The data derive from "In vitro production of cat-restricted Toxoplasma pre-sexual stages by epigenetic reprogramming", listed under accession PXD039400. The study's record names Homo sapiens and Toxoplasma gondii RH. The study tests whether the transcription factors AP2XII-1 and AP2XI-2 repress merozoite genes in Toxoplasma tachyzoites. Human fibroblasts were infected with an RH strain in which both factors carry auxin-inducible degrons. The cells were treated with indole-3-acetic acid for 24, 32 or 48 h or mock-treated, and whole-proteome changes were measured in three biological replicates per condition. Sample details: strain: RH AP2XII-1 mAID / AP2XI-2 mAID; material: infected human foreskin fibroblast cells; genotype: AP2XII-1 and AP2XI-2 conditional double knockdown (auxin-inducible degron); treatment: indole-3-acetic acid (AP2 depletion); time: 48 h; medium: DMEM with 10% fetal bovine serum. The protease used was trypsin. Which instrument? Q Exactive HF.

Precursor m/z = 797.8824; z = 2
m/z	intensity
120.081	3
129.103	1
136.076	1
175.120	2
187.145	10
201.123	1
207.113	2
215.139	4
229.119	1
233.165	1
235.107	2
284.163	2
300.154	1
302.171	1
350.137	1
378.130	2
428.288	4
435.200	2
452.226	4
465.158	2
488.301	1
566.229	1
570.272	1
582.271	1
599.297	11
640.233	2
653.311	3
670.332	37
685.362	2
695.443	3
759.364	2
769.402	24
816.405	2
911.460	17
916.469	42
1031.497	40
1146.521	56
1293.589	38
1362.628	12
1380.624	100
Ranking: {"TLSFDDFVAFYNR": "almost certain, 99%"}
Intensity explained: 88%; Bond coverage: 10 of 12; Neutral mass: 1593.750 Da; Stretches of unproven order: T1-L2, Y11-N12
Labelled peaks: y1 (175.12), y3 (452.23), y4 (599.30), y5 (670.33), y6 (769.40), y7 (916.47), y8 (1031.50), y9 (1146.52), y10 (1293.59), y11 (1380.62), b2 (215.14), b3 (302.17), y3-NH3 (435.20), y4-NH3 (582.27), y5-NH3 (653.31), b3-H2O (284.16), a2 (187.15), int(LS) (201.12), int(SF-CO) (207.11), int(SF) (235.11), int(SFD) (350.14), int(FDD) (378.13), immonium F (120.08), immonium Y (136.08)